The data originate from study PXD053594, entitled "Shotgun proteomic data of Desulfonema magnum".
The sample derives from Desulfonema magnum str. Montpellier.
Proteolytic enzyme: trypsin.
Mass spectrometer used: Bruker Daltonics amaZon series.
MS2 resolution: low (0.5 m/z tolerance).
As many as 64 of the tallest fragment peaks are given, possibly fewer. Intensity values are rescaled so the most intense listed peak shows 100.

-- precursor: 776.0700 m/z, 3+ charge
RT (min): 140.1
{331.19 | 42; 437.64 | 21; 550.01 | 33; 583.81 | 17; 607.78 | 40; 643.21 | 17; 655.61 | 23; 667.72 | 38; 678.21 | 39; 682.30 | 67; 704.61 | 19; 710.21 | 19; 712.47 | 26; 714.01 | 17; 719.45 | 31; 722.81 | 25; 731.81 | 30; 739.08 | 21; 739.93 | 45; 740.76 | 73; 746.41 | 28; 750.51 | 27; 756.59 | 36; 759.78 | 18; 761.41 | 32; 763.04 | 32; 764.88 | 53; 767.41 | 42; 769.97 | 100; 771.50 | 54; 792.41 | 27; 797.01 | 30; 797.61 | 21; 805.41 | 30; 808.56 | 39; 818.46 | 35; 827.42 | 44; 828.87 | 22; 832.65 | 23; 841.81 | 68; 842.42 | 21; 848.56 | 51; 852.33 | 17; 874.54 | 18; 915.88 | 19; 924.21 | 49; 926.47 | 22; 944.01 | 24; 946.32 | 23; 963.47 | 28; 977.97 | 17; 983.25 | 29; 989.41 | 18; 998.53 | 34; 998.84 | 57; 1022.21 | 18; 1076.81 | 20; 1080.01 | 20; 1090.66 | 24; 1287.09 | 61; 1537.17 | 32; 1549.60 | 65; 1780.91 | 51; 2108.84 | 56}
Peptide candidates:
#1 ADGQAETYREELDGFSILIAK, probability 0.99
Chemical formula: C102H160N26O36 | Theoretical neutral mass: 2325.1489 Da | Bonds covered: 11 of 20 | From protein: ATP synthase subunit delta (atpH, A0A975BXX5) | Organism: Desulfonema magnum | Residues the ladder does not order: A1-D2, G3-Q4, A5-T7, Y8-R9, G14-F15, S16-L18
Peaks accounted for: 331.19 is y3+, 848.56 is y8+, 963.47 is y9+, 1076.81 is y10+, 667.72 is y12++, 827.42 is y14++, 977.97 is y17++, 714.01 is y19+++, 682.30 is b12++, 739.93 is b13++, 841.81 is b15++, 998.84 is b18++, 2108.84 is b19+, 1090.66 is b20++, 989.41 is b18-H2O++, 746.41 is y13++ or y20-H2O+++, 759.78 is b14-NH3++ or b14-H2O++, 769.97 is prec-H2O+++